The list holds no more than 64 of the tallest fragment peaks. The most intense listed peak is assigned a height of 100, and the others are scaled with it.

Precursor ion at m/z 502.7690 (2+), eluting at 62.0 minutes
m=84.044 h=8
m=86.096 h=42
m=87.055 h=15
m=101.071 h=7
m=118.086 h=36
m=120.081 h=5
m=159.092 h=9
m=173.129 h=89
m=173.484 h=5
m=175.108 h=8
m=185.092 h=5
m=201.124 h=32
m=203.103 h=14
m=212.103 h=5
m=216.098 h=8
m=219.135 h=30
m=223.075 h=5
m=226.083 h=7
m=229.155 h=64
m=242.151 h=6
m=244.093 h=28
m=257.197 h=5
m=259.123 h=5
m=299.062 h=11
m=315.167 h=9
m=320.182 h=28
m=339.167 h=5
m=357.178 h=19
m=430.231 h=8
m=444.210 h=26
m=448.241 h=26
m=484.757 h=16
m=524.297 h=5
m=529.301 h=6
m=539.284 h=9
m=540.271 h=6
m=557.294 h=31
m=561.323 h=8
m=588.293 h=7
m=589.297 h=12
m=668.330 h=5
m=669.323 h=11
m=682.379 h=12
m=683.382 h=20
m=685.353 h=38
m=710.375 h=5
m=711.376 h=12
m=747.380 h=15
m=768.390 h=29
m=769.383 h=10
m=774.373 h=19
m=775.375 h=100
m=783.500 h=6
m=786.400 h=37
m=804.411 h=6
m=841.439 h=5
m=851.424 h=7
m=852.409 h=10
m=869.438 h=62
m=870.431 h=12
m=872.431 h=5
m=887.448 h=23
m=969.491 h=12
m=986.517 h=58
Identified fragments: y1 +V 118.086, y2 +T 219.135, y3 +T 320.182, y4 +Q 448.241, y5 +L 561.323, y7 +NE 804.411, b2 +SL 201.124, b3 +N 315.167, b4 +E 444.210, b5 +L 557.294, b6 +Q 685.353, b7 +T 786.400, b8 +T 887.448, y4-H2O 430.231, b5-H2O 539.284, b5-NH3 540.271, b6-NH3 668.330, b7-H2O 768.390, b8-H2O 869.438, a2 173.129, a5 529.301, internal TT-CO 175.108, internal TT-H2O 185.092, internal TT 203.103, internal NE-CO 216.098, internal NE-H2O 226.083, internal LQ 242.151, internal NE 244.093, internal LNE-H2O 339.167, internal LNE 357.178, E-H2O immonium 84.044, L/I immonium 86.096, N immonium 87.055, Q immonium 101.071
Best candidate: SLNELQTTV
Assignment confidence: secure
Mods: none | Error: +4.8 ppm | Bonds covered: 7 of 8 | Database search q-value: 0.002 | Protein match: EMILIN-1 (EMILIN1, Q9Y6C2) | Protein positions: 660-668 | Protein's organism: Homo sapiens | Observed mass: 1003.523 Da | Stretches of unproven order: S1-L2

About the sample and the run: The sample was taken from Homo sapiens. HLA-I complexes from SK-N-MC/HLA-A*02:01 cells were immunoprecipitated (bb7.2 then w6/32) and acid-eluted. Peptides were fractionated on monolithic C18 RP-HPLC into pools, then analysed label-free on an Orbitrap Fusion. Recorded for this sample: run type: fraction series; strain: SK-N-MC expressing HLA-A*02:01; material: cells; health: Ewing sarcoma; treatment: untreated; extract: HLA class I peptides (bb7.2 immunoprecipitation); fraction: 7. Protease treatment was omitted before the peptides were measured. Acquired on Orbitrap Fusion.